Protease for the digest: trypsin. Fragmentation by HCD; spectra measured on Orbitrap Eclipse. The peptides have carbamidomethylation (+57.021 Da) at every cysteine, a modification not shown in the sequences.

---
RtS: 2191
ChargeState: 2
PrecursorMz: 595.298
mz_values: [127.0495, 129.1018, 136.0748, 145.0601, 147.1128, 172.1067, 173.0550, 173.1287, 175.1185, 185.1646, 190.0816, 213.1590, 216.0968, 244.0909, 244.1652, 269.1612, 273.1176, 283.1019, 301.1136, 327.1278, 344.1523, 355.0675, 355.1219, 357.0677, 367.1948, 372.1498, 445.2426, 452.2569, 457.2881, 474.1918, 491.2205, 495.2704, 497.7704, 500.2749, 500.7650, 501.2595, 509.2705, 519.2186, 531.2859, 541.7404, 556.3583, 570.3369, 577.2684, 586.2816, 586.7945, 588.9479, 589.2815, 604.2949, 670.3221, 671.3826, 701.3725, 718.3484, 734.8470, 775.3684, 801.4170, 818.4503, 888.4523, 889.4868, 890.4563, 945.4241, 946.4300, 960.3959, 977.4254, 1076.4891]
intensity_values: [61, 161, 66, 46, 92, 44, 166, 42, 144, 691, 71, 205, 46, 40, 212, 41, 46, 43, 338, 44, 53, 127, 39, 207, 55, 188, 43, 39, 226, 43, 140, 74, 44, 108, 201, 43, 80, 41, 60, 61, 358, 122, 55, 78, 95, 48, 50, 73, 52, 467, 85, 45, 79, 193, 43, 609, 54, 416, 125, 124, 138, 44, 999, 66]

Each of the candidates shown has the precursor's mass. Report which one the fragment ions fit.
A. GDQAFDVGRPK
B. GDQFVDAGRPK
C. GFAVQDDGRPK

Candidate A. Matches (b and y ions) = 14 for A, 9 for B and 4 for C.

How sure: 99%
Interpreted peaks:
y1-H2O	129.1018
a2	145.0601
y1	147.1128
b2	173.0550
int(DQ-CO)	216.0968
int(DQ)	244.0909
y2	244.1652
a3	273.1176
b3-H2O	283.1019
b3	301.1136
b4-NH3	355.1219
b4	372.1498
y8(2+)	445.2426
y4	457.2881
a5	491.2205
y9-H2O(2+)	500.2749
y9-NH3(2+)	500.7650
y9(2+)	509.2705
b5	519.2186
y5	556.3583
parent-NH3(2+)	586.7945
y6	671.3826
y7-NH3	801.4170
y7	818.4503
y8	889.4868
b9	946.4300